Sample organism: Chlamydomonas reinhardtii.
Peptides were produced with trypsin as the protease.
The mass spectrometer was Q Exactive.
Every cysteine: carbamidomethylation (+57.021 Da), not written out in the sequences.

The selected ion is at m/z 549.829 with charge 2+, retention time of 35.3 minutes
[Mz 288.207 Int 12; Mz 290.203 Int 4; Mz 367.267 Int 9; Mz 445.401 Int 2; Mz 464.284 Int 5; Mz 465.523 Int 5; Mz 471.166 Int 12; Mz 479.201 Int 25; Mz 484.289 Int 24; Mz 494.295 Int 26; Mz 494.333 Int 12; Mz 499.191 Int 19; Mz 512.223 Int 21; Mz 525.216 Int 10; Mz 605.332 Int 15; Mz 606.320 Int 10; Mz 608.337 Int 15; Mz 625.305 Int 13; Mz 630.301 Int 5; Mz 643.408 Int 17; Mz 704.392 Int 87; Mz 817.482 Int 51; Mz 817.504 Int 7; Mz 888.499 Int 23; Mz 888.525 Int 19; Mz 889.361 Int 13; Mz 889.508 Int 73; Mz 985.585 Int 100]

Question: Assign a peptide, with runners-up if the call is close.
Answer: LPALESLSLR
ID confidence: near certain

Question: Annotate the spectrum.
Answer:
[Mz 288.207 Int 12 y(2); Mz 290.203 Int 4 unassigned; Mz 367.267 Int 9 unassigned; Mz 445.401 Int 2 unassigned; Mz 464.284 Int 5 unassigned; Mz 465.523 Int 5 unassigned; Mz 471.166 Int 12 unassigned; Mz 479.201 Int 25 unassigned; Mz 484.289 Int 24 y(9)-H2O++; Mz 494.295 Int 26 unassigned; Mz 494.333 Int 12 unassigned; Mz 499.191 Int 19 unassigned; Mz 512.223 Int 21 unassigned; Mz 525.216 Int 10 unassigned; Mz 605.332 Int 15 unassigned; Mz 606.320 Int 10 unassigned; Mz 608.337 Int 15 unassigned; Mz 625.305 Int 13 unassigned; Mz 630.301 Int 5 unassigned; Mz 643.408 Int 17 unassigned; Mz 704.392 Int 87 y(6); Mz 817.482 Int 51 y(7); Mz 817.504 Int 7 unassigned; Mz 888.499 Int 23 unassigned; Mz 888.525 Int 19 y(8); Mz 889.361 Int 13 unassigned; Mz 889.508 Int 73 unassigned; Mz 985.585 Int 100 y(9)]

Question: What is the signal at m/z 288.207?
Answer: The peak at m/z 288.207 is y(2): the last 2 residues (LR), charge 1+.

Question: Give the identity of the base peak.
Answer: m/z 985.585, ion y(9), the last 9 residues (PALESLSLR), charge 1+.

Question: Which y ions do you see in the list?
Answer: y2, y6, y7, y8 and y9.

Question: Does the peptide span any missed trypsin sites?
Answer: No.